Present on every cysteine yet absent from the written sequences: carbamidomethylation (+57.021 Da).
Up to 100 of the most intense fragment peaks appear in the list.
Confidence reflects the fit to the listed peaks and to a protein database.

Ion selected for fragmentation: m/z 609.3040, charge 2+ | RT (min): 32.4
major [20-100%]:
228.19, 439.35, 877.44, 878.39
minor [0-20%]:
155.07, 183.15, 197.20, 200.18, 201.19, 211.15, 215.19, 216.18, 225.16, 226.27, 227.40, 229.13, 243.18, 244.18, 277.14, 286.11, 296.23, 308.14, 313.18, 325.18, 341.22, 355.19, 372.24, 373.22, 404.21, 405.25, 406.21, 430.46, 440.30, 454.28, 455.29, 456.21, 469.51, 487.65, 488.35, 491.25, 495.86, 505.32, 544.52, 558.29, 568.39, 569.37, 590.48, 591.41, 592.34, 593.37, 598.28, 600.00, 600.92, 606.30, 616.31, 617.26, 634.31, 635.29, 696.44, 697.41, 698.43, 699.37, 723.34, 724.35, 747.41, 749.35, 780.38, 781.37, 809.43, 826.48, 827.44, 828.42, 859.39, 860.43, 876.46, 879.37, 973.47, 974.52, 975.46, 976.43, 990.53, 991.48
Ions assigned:
- y(2) +PK, 244.18
- y(3) +C, 404.21
- y(4) +T, 505.32
- y(5) +S, 592.34
- y(6) +M, 723.34
- y(7) +G, 780.38
- y(8) +P, 877.44
- y(8)++, 439.35
- y(9) +I, 990.53
- y(9)++, 495.86
- b(2) +LN, 228.19
- b(3) +I, 341.22
- b(9), 974.52
- y(8)-H2O, 859.39
- y(9)-NH3, 973.47
- b(2)-NH3, 211.15
- a(2), 200.18
- parent-H2O++, 600.00
- y(3) 13C, 405.25
- y(5) 13C, 593.37
- y(6) 13C, 724.35
- y(7) 13C, 781.37
- y(8) 13C, 878.39
- b(9) 13C, 975.46
- y(9) 13C, 991.48
Leading candidate: LNIPGMSTCPK
Probability correct: 0.99
Monoisotopic mass: 1216.5944 Da; Error: -0.8 ppm; Intensity explained: 75%; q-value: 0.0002

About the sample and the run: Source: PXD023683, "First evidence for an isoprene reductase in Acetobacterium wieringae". Recorded for this sample: organism: enrichment culture (Acetobacterium wieringae and Comamonas sp.); material: cells; medium: H2/bicarbonate minimal medium; treatment: isoprene; time: 10 days. The digestion used trypsin. Instrument used: Orbitrap Fusion Lumos. Fragmentation used: HCD. Fragments were measured at unit resolution, so match them within 0.5 m/z.